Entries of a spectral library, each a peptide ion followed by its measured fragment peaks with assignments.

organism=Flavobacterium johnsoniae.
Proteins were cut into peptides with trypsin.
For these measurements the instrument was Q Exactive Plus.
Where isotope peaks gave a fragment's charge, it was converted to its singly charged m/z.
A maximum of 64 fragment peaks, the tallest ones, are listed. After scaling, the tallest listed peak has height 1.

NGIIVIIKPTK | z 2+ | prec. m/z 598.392
[
(84.04 0.10)
(84.08 0.21) <imm. K-NH3>
(86.10 1.00) <imm. L/I>
(95.71 0.05)
(97.75 0.15)
(98.77 0.06)
(101.07 0.09)
(108.59 0.06)
(120.08 0.10)
(129.10 0.34) <y1-H2O>
(130.09 0.06) <y1-NH3>
(136.08 0.13)
(138.09 0.06)
(143.12 0.12)
(144.08 0.07) <a2>
(147.11 0.18) <y1>
(172.07 0.47) <b2>
(178.10 0.07)
(213.16 0.09) <IV internal>
(226.12 0.08)
(241.09 0.07)
(242.19 0.12) <IK internal>
(257.16 0.14) <a3>
(260.52 0.07)
(285.15 0.84) <b3>
(326.24 0.17) <IIV internal>
(345.21 0.36) <y3>
(357.07 0.14)
(358.07 0.16)
(360.06 0.22)
(398.24 0.07) <b4>
(464.85 0.06)
(473.30 0.20) <y4>
(586.39 0.09) <y5>
(617.70 0.07)
(699.47 0.16) <y6>
(788.01 0.06)
(798.54 0.63) <y7>
(798.68 0.07)
(813.89 0.07)
(911.63 0.63) <y8>
(1119.01 0.07)
]
Match confidence: secure, 99%